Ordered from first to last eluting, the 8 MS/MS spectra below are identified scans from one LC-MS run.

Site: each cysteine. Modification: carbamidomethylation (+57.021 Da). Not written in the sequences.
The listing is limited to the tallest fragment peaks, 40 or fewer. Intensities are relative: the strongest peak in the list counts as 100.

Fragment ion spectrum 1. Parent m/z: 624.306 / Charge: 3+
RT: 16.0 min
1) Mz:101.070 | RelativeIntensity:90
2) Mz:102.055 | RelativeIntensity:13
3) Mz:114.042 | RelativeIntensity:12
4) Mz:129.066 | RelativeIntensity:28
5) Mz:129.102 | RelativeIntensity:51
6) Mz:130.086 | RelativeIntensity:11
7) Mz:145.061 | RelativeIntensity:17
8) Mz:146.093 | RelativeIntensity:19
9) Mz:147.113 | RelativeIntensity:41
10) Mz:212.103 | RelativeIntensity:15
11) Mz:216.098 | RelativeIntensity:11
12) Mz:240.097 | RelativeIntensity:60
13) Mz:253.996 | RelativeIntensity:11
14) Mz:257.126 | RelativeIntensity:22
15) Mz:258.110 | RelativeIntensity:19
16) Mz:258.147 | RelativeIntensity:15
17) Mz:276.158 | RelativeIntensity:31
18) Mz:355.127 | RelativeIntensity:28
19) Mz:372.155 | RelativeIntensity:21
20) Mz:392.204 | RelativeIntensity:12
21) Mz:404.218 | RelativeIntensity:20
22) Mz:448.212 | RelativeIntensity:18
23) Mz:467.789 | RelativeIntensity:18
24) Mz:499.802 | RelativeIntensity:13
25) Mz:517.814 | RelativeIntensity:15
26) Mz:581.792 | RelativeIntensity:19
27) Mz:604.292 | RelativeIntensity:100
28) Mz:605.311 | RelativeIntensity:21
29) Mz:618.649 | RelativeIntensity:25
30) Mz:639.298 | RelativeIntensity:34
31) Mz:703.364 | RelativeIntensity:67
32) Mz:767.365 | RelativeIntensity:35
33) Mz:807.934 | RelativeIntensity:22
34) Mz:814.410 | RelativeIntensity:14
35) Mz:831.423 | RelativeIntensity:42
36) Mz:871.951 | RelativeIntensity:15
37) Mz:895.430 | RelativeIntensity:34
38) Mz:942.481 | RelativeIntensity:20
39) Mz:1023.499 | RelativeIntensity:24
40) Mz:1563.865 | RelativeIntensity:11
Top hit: QQDQRQQQQVAEQEK
Confidence: 99%
Elemental formula: C74H123N27O30
Source protein: Apoptosis-stimulating of p53 protein 2 (TP53BP2, Q13625)
Protein positions: 161-175
Protein's organism: Homo sapiens
Explained peaks:
101.070 → a1
102.055 → imm. E
129.102 → y1-H2O
130.086 → y1-NH3
147.113 → y1
240.097 → b2-NH3
257.126 → b2
258.110 → internal EQ
258.147 → y2-H2O
276.158 → y2
355.127 → b3-NH3
372.155 → b3
404.218 → y3
448.212 → b7-NH3++
604.292 → y5
703.364 → y6
814.410 → y7-NH3
831.423 → y7

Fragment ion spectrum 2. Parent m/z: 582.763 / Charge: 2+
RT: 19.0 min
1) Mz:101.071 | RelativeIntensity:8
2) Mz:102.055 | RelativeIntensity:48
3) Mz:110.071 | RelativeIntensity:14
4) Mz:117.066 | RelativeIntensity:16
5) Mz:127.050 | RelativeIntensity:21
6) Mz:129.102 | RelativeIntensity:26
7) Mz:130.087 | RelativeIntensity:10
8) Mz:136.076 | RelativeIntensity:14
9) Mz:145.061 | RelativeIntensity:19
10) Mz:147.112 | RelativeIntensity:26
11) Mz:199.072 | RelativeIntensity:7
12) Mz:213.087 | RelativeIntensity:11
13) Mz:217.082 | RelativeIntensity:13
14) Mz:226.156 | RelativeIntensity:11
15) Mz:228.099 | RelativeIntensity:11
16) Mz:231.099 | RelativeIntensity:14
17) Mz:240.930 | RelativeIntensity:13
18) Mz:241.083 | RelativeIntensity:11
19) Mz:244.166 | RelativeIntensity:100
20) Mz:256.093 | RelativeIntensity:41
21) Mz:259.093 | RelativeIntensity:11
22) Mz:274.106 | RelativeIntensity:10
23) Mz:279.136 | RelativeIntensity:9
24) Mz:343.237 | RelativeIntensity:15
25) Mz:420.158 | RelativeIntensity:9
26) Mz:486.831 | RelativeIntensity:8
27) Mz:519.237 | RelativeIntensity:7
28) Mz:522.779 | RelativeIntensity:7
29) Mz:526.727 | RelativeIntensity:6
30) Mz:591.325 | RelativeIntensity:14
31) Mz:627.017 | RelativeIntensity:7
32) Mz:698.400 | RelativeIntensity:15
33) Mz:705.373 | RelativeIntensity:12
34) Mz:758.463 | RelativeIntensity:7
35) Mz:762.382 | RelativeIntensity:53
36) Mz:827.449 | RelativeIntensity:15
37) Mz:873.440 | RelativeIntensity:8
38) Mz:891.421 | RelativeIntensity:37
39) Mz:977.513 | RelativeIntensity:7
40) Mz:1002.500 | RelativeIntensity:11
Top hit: GSEEGNTM[Oxidation]VPK
Confidence: 99%
Elemental formula: C46H77N13O20S
Source protein: Sphingomyelin phosphodiesterase 2 (SMPD2, O60906)
Protein positions: 209-219
Protein's organism: Homo sapiens
Explained peaks:
102.055 → imm. E
117.066 → a2
127.050 → b2-H2O
129.102 → y1-H2O
130.087 → y1-NH3
145.061 → b2
147.112 → y1
199.072 → internal SE-H2O
217.082 → internal SE
226.156 → y2-H2O
231.099 → internal EE-CO
241.083 → internal EE-H2O
244.166 → y2
256.093 → b3-H2O
259.093 → internal EE
274.106 → b3
343.237 → y3
420.158 → internal GNTM[Oxidation]
591.325 → y5
705.373 → y6
762.382 → y7
891.421 → y8

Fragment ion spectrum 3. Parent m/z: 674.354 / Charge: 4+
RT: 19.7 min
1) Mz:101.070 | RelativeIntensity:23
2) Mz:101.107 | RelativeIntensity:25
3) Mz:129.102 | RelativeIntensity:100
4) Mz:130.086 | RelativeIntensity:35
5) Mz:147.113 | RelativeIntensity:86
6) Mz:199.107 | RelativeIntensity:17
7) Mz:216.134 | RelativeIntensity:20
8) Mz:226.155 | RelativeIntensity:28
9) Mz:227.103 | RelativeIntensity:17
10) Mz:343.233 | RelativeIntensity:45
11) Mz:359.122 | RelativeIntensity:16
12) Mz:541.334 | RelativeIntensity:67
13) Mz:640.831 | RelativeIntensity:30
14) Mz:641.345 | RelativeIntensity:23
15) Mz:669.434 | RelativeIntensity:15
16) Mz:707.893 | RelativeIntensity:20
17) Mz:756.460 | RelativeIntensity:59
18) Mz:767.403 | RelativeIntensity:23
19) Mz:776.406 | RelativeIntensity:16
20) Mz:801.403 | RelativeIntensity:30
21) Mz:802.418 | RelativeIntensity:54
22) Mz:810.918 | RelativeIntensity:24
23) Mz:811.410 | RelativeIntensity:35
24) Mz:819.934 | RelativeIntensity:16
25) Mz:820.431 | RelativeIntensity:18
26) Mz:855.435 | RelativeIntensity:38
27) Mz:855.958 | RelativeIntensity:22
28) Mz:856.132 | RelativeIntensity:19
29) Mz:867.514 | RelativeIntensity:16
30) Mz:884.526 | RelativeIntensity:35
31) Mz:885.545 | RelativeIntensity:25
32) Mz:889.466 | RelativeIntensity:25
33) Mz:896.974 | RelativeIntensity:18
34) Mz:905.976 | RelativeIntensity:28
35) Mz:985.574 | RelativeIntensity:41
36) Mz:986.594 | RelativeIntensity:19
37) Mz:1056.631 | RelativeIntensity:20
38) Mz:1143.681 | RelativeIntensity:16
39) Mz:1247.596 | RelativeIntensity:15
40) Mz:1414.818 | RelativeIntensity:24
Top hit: KPETEAARAQPTPSSSATQSKPTPVK
Confidence: 90%
Elemental formula: C114H192N34O41
Source protein: WD repeat-containing protein 5 (WDR5, P61964)
Protein positions: 7-32
Protein's organism: Homo sapiens
Explained peaks:
101.070 → imm. Q
101.107 → a1
129.102 → y1-H2O
130.086 → y1-NH3
147.113 → y1
199.107 → internal PT
216.134 → internal SK
226.155 → b2
227.103 → internal PE
343.233 → y3
541.334 → y5
640.831 → b12++
669.434 → y6
707.893 → y14++
756.460 → y7
776.406 → b15++
810.918 → b16-H2O++
811.410 → b16-NH3++
855.435 → b17++
884.526 → y8
985.574 → y9

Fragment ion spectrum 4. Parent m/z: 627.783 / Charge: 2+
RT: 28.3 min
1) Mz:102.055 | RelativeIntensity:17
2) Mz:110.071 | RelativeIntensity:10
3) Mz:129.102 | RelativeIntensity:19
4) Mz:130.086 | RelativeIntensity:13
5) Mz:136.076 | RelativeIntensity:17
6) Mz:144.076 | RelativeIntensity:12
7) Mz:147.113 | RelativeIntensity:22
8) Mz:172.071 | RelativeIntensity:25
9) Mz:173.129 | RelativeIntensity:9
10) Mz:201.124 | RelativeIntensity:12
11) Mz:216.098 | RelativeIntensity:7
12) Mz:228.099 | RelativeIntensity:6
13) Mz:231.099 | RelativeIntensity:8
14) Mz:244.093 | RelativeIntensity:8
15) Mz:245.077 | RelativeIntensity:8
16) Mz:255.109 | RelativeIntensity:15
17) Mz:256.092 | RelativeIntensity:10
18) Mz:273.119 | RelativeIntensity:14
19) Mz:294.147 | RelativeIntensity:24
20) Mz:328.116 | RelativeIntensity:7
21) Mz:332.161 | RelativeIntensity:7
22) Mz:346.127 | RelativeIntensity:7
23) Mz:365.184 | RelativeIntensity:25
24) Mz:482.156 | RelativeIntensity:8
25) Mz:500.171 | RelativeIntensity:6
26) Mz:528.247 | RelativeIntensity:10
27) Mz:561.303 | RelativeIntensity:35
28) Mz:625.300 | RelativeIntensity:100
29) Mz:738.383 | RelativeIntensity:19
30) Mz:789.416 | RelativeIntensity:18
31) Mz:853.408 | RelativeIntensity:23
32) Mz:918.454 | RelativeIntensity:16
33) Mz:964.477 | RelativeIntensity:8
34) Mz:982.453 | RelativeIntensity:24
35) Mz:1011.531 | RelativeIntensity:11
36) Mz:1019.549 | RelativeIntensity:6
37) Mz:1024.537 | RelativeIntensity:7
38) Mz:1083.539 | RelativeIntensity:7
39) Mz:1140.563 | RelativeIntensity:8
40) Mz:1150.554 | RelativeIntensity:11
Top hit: NGTEDLPYAM[Oxidation]K
Confidence: 99%
Elemental formula: C53H83N13O20S
Source protein: Sterol-4-alpha-carboxylate 3-dehydrogenase, decarboxylating (NSDHL, Q15738)
Protein positions: 157-167
Protein's organism: Homo sapiens
Explained peaks:
102.055 → imm. E
129.102 → y1-H2O
130.086 → y1-NH3
136.076 → imm. Y
144.076 → a2
147.113 → y1
172.071 → b2
231.099 → internal TE
245.077 → internal ED
255.109 → b3-H2O
256.092 → b3-NH3
273.119 → b3
294.147 → y2
332.161 → internal PYA
365.184 → y3
528.247 → y4
561.303 → y5-CH4SO
625.300 → y5
738.383 → y6
789.416 → y7-CH4SO
853.408 → y7
918.454 → y8-CH4SO
982.453 → y8

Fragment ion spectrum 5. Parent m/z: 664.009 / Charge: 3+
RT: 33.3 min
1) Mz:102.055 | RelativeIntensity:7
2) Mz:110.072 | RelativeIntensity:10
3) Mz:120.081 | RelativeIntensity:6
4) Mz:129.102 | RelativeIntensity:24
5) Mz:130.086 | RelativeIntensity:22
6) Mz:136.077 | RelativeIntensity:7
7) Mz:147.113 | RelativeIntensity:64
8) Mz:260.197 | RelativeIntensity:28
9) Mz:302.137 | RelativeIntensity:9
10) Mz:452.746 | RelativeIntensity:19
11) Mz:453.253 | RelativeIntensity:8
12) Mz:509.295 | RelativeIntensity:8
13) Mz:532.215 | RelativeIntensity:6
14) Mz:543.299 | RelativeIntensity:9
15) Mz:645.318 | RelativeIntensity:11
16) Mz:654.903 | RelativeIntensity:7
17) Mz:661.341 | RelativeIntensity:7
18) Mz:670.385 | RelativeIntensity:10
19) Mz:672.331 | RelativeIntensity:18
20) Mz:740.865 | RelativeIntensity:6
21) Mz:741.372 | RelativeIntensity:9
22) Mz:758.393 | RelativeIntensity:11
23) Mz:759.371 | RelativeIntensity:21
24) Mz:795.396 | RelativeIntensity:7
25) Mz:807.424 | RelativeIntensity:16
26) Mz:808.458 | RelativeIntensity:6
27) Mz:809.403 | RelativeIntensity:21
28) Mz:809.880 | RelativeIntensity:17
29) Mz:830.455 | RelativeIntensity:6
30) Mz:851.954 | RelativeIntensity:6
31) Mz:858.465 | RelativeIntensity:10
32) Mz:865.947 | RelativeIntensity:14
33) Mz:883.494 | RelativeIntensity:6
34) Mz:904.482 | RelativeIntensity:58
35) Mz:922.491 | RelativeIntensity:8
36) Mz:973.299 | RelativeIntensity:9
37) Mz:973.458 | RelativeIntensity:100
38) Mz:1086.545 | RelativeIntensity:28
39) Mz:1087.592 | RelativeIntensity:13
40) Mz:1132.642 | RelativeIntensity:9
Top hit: ASREVESVDLPHCHLIK
Confidence: 99%
Elemental formula: C85H140N26O27S
Source protein: Serum paraoxonase/arylesterase 2 (PON2, Q15165)
Protein positions: 30-46
Protein's organism: Homo sapiens
Explained peaks:
102.055 → imm. E
110.072 → imm. H
129.102 → y1-H2O
130.086 → y1-NH3
147.113 → y1
260.197 → y2
302.137 → internal SVD
452.746 → y7++
672.331 → b6
759.371 → b7
807.424 → y6
904.482 → y7
973.458 → b9
1086.545 → b10

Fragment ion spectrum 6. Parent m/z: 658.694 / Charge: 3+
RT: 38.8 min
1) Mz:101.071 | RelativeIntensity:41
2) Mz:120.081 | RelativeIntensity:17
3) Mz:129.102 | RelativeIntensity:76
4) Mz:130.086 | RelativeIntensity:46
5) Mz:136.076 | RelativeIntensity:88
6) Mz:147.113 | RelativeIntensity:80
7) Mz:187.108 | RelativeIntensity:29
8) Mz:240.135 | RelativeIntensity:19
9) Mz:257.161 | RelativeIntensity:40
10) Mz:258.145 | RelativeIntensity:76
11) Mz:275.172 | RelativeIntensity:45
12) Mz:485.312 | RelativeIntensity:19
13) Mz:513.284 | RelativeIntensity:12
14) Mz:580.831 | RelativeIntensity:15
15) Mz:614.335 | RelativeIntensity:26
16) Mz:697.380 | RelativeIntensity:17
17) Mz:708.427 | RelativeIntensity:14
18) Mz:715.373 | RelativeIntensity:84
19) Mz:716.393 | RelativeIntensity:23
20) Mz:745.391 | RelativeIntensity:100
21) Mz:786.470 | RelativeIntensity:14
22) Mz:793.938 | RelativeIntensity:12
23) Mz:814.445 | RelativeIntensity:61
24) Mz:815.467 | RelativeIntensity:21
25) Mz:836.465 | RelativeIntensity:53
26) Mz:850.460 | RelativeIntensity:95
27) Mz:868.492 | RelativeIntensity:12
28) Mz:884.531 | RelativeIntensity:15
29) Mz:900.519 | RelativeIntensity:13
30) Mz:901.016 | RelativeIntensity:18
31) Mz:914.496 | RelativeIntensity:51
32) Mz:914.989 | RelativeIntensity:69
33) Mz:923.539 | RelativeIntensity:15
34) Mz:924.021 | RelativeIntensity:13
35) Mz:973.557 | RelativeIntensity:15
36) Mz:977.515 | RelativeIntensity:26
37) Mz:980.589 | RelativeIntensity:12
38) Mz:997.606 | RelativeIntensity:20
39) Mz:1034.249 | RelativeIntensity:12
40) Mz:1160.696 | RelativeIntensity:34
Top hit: GARSLETVYLERNPLQK
Confidence: 90%
Elemental formula: C86H144N26O27
Source protein: Protein phosphatase 1 regulatory subunit 7 (PPP1R7, Q15435)
Protein positions: 319-335
Protein's organism: Homo sapiens
Explained peaks:
101.071 → a2
129.102 → y1-H2O
130.086 → y1-NH3
136.076 → imm. Y
147.113 → y1
257.161 → y2-H2O
258.145 → y2-NH3
275.172 → y2
485.312 → y4
513.284 → internal LERN
580.831 → y9++
614.335 → b6
715.373 → b7
745.391 → b13++
814.445 → b8
836.465 → y14-H2O++
850.460 → b15++
914.496 → b16++
914.989 → y15-NH3++
977.515 → b9

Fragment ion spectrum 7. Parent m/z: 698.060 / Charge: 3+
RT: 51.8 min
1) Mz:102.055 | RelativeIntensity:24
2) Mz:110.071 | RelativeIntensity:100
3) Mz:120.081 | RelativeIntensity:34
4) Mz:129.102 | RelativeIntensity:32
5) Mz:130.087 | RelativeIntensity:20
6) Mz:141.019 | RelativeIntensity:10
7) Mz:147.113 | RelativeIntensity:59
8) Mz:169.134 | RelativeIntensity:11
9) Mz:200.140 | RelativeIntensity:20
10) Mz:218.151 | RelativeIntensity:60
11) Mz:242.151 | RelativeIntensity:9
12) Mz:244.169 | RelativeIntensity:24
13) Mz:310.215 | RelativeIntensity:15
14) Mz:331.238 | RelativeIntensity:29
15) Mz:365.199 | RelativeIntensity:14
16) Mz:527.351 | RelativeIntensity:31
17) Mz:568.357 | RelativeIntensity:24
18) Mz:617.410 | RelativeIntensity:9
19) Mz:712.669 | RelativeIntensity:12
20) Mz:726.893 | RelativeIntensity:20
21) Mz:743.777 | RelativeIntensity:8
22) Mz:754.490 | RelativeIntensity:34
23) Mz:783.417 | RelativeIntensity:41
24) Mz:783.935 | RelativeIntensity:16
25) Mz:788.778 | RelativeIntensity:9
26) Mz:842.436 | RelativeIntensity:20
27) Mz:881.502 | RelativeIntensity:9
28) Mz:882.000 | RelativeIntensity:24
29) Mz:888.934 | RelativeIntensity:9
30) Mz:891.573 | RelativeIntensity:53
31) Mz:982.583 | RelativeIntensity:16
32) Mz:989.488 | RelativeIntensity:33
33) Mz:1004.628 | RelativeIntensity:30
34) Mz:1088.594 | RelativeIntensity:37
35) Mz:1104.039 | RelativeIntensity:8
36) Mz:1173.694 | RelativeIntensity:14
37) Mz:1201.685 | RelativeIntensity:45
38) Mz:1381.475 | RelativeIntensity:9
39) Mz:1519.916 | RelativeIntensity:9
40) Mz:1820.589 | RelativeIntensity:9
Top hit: QQRNEVSFVIHNLPVLAK
Confidence: 90%
Elemental formula: C94H154N28O26
Source protein: Selenide, water dikinase 1 (SEPHS1, P49903)
Protein positions: 281-298
Protein's organism: Homo sapiens
Explained peaks:
102.055 → imm. E
110.071 → imm. H
120.081 → imm. F
129.102 → y1-H2O
130.087 → y1-NH3
147.113 → y1
200.140 → y2-H2O
218.151 → y2
310.215 → internal LPV
331.238 → y3
527.351 → y5
754.490 → y7
783.417 → b13++
989.488 → b8
1004.628 → y9

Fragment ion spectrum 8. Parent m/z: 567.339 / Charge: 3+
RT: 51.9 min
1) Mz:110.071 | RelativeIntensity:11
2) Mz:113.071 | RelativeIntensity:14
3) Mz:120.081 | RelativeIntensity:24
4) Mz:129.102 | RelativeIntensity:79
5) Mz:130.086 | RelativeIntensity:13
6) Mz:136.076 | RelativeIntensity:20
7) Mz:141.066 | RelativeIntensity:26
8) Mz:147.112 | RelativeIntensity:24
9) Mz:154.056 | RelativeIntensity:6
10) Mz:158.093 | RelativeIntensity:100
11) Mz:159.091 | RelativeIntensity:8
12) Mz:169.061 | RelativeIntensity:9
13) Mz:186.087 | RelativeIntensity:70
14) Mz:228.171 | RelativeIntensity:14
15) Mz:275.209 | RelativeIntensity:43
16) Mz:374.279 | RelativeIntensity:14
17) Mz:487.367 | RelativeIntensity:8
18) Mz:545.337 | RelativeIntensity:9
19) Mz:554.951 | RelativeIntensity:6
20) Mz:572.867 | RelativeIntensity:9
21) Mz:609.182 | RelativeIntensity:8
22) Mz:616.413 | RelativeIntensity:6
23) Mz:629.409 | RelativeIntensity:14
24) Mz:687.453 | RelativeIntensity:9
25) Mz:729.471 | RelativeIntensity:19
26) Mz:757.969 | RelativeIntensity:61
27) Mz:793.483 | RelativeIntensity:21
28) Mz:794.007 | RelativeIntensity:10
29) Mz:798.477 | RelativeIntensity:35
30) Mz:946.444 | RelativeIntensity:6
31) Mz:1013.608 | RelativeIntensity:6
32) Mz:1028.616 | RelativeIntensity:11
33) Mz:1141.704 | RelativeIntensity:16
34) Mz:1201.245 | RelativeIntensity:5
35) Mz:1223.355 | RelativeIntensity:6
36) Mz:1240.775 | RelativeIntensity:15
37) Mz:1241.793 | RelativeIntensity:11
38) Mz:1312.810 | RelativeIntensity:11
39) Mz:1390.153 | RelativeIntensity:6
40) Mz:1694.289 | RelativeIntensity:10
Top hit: NAGSLLTRSLAEIVKK
Confidence: 99%
Elemental formula: C74H134N22O23
Source protein: V-type proton ATPase subunit C 1 (ATP6V1C1, P21283)
Protein positions: 157-172
Protein's organism: Homo sapiens
Explained peaks:
129.102 → y1-H2O
130.086 → y1-NH3
147.112 → y1
158.093 → a2
169.061 → b2-NH3
186.087 → b2
228.171 → internal VK
275.209 → y2
374.279 → y3
487.367 → y4
572.867 → y10++
616.413 → y5
629.409 → y11++
687.453 → y6
729.471 → y13++
757.969 → y14++
793.483 → y15++
1240.775 → y11-NH3

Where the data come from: Biological source: Homo sapiens. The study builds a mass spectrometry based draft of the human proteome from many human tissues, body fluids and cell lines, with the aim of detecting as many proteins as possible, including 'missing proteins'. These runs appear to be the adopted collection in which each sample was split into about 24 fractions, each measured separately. Protease: trypsin. Precursors were fragmented using HCD.